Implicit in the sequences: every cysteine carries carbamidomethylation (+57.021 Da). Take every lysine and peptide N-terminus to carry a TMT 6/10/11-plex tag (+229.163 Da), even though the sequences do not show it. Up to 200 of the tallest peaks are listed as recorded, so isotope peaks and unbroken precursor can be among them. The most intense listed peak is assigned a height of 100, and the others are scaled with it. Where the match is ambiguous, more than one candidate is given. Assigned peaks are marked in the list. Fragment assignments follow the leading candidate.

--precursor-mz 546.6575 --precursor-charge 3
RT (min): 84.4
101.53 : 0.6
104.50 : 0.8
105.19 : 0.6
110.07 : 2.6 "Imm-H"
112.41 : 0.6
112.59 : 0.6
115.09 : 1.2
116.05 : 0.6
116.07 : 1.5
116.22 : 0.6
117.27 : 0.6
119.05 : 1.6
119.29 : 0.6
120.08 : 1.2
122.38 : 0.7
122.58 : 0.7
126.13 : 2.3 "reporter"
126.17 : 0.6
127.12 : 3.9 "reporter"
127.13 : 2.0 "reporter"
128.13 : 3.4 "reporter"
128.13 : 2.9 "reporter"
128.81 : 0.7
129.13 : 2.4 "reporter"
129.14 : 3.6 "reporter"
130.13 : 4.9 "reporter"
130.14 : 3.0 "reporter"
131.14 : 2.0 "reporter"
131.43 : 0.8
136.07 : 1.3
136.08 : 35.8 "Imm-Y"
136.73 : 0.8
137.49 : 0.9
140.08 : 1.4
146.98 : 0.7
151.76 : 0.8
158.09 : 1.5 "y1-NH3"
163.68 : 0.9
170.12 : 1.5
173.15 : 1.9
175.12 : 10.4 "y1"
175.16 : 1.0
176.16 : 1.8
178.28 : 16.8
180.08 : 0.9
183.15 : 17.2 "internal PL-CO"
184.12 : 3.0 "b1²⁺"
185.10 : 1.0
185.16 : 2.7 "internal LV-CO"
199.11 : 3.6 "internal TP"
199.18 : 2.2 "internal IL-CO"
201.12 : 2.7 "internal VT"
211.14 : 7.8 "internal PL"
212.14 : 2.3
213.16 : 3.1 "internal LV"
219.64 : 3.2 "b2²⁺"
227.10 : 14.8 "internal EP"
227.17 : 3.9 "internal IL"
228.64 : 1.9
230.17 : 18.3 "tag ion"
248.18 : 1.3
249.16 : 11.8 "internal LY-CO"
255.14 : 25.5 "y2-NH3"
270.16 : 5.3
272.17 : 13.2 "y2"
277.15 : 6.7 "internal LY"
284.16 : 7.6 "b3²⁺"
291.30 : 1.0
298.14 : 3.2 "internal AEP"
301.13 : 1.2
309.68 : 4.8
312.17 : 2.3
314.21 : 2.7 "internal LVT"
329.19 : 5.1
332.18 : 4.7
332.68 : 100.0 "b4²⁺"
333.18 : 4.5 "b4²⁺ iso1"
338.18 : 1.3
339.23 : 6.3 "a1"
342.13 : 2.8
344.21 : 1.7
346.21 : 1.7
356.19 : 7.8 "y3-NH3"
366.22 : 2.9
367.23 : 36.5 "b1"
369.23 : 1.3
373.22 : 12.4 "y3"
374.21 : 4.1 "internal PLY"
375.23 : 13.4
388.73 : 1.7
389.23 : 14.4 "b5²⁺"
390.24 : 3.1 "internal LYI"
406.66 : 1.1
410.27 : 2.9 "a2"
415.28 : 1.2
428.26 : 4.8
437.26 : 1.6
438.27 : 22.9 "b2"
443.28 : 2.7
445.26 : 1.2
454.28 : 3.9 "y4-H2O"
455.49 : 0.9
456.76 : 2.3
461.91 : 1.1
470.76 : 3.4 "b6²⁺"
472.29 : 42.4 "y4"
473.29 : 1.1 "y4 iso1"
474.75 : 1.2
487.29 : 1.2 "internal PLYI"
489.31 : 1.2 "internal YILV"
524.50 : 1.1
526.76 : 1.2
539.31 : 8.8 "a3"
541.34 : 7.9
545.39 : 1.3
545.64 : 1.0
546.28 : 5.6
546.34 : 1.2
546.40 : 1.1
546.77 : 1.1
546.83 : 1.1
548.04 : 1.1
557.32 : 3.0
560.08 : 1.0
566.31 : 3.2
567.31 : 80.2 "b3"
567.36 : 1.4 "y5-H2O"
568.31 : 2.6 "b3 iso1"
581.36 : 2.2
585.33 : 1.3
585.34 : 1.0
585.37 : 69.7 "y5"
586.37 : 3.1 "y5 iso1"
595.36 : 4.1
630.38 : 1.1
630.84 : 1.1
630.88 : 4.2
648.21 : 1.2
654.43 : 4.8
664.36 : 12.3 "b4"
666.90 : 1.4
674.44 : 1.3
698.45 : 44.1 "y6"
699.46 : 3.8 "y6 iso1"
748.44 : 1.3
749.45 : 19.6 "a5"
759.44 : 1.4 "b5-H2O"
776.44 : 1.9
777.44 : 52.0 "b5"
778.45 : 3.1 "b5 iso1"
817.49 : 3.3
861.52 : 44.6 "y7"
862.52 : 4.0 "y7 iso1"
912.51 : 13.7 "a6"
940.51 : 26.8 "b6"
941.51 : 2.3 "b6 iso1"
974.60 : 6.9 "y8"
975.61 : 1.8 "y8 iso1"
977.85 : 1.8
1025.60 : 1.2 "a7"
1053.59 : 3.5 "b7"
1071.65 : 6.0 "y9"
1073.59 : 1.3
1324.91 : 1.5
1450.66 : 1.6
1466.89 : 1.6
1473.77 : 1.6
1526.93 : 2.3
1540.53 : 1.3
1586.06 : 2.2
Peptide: HAEPLYILVTPR 99%
PTMs: only the fixed ones
Elemental formula: C74[13C]4H125N18[15N]O19
Theoretical neutral mass: 1636.9504 Da
Precursor error: +0.2 ppm
Share of listed intensity explained: 82%
Backbone bonds with an ion: 11 of 11
Measured neutral mass: 1636.951 Da
Peptide ends: one end was not made by the enzyme

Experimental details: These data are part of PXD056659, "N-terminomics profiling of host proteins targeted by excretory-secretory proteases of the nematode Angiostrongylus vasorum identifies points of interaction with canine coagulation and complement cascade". Organisms in this study: Canis lupus familiaris and Angiostrongylus vasorum. The sample: material: plasma (citrate); health: healthy; tmt channels: Angiostrongylus vasorum ESP-treated and PBS control, 5 dogs each; extract: post-polymer N-terminal peptides (TAILS). Enzyme: trypsin. Spectra from Orbitrap Fusion Lumos, fragmentation method HCD.